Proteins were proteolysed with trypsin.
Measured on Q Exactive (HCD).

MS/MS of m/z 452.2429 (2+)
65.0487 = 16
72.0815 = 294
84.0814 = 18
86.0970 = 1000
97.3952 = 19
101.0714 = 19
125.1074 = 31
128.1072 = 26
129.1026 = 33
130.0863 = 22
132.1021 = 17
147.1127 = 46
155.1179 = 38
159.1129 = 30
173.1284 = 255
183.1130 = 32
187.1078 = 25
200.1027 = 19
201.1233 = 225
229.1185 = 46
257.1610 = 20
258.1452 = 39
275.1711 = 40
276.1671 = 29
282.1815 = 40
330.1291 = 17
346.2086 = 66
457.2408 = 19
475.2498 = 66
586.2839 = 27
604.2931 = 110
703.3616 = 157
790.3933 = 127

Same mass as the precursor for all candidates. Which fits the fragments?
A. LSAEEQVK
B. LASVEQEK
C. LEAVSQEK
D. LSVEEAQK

LSVEEAQK, candidate D. Matching b and y ions: 4 for A, 2 for B, 2 for C and 8 for D.

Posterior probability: 99%
Marked peaks: 72.0815 imm(V), 84.0814 imm(K-17), 86.0970 imm(L/I), 101.0714 imm(Q), 129.1026 y1-18, 130.0863 y1-17, 147.1127 y1, 159.1129 SV-28 internal, 173.1284 a2, 183.1130 b2-18, 187.1078 SV internal, 200.1027 AQ internal, 201.1233 b2, 229.1185 VE internal, 257.1610 y2-18, 258.1452 y2-17, 275.1711 y2, 282.1815 b3-18, 330.1291 EEA internal, 346.2086 y3, 457.2408 y4-18, 475.2498 y4, 586.2839 y5-18, 604.2931 y5, 703.3616 y6, 790.3933 y7